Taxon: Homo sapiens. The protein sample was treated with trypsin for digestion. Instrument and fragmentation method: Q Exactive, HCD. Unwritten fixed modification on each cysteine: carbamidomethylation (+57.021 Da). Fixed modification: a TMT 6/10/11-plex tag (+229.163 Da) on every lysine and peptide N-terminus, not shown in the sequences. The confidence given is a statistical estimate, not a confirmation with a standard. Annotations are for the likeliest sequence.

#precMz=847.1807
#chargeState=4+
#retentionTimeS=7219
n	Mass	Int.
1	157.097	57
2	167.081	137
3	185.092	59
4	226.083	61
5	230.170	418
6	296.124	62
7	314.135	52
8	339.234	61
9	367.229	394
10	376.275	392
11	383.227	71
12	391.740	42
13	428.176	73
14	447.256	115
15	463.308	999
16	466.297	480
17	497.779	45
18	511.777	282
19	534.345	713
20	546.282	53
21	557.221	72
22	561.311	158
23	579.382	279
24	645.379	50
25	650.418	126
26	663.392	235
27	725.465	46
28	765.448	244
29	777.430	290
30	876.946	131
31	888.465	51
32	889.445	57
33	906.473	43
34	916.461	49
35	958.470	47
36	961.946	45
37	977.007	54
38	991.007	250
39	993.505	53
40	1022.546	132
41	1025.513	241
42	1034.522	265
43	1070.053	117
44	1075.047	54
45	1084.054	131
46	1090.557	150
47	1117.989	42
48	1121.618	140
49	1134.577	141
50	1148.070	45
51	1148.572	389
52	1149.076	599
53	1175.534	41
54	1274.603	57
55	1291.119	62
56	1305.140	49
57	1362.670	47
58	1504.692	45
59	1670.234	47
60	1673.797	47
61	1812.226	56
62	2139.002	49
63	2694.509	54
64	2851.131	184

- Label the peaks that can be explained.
  y1 +K (376.275), y2 +S (463.308), y3 +A (534.345), y4 +E (663.392), y5 +N (777.430), y6 +E (906.473), y7 +S (993.505), y8 +P (1090.557), b1 +H (367.229), b2 +V (466.297), b3 +I (579.382), b4 +A (650.418), b5 +D (765.448), b5^2+ (383.227), b6^2+ +Q (447.256), b7 +E (1022.546), b7^2+ (511.777), b8 +V (1121.618), b8^2+ (561.311), b13^2+ (876.946), b15^2+ +VE (991.007), b16^2+ +S (1034.522), b17^2+ +V (1084.054), b18^2+ +E (1148.572), b21^2+ +PSE (1305.140), y4-H2O (645.379), y6-H2O (888.465), y6-NH3 (889.445), b16-H2O^2+ (1025.513), b17-H2O^2+ (1075.047), a1 (339.234), int PS-CO (157.097), int PS-H2O (167.081), int PS (185.092), int EPS-H2O (296.124), int EPS (314.135), int PSEN (428.176), int PSENE (557.221), intact tag (230.170), b18^2+ M+1 (1149.076)

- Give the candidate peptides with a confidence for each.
  HVIADQEVMETNRVESVEPSENEASK (confidence 0.99)

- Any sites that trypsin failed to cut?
  missed=1; after R13.

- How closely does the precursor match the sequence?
  Expected m/z 847.1791; deviation +1.9 ppm.